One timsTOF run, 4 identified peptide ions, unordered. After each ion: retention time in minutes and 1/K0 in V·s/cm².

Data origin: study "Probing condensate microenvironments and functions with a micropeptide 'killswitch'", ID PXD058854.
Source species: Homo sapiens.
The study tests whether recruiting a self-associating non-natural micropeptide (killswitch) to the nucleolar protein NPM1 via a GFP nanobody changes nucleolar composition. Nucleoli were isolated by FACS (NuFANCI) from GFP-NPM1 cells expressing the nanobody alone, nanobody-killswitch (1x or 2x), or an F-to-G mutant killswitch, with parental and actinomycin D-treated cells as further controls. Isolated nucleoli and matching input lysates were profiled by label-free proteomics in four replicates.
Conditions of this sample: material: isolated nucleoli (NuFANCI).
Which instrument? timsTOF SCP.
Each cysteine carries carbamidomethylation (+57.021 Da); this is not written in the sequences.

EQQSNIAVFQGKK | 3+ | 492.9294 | 20.5 min | 0.795
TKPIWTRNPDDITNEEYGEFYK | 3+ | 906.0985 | 36.6 min | 1.000
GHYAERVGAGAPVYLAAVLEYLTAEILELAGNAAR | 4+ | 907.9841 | 65.8 min | 1.184
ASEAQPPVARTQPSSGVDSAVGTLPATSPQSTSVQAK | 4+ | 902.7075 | 31.5 min | 1.059